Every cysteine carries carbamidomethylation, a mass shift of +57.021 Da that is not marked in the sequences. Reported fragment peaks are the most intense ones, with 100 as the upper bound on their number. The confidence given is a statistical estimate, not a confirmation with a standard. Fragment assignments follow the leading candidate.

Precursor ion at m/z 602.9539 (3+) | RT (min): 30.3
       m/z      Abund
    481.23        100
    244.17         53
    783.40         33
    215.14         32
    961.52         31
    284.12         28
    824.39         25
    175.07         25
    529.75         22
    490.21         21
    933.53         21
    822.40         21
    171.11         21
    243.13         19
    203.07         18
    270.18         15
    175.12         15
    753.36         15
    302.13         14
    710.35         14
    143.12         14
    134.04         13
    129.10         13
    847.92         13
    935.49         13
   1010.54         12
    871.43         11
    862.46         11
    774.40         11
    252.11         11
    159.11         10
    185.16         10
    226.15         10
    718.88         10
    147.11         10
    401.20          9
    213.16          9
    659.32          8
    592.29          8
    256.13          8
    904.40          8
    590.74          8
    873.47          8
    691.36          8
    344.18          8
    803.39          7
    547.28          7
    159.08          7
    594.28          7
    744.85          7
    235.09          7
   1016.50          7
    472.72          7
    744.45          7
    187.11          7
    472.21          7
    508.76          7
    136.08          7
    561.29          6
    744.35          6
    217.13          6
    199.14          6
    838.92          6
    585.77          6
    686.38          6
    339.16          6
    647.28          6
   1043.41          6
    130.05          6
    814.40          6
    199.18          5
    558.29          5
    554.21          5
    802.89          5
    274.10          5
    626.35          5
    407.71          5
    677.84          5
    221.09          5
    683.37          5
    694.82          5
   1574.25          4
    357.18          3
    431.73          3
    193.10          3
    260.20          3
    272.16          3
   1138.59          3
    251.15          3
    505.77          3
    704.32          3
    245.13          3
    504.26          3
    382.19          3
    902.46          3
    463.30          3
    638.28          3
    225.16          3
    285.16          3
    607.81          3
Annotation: 134.04 = y1, 175.07 = a2, 203.07 = b2, 235.09 = y2, 256.13 = internal PTG, 274.10 = y3-H2O, 284.12 = b3-H2O, 302.13 = b3, 357.18 = internal PTGT, 401.20 = b4, 463.30 = internal VILH, 472.21 = y5-H2O, 490.21 = y5, 590.74 = y11^2, 638.28 = y12-H2O^2, 647.28 = y12^2, 659.32 = b12^2, 694.82 = y13-H2O^2, 744.35 = y14-H2O^2, 744.85 = y14-NH3^2, 753.36 = y14^2, 802.89 = y15^2, 803.39 = y15^2 13C, 1043.41 = y10
Candidate: DSVVILHACAHNPTGTD (99%)
Calculated monoisotopic mass: 1805.8366 Da; Bond coverage: 9 of 16; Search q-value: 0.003; Species: Psylliodes chrysocephalus; Neutral mass: 1805.840 Da; Peptide ends: one end was not made by the enzyme

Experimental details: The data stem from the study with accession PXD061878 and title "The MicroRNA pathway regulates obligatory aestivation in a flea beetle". Biological source: Psylliodes chrysocephalus. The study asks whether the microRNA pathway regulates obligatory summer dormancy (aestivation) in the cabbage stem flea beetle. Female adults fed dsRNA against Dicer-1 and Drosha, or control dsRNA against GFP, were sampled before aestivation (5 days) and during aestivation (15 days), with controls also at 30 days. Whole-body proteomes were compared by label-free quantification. The sample: material: whole body, adult females (pool of 4). Enzyme used for proteolysis: trypsin. MS2 spectra: HCD, acquired on Q Exactive.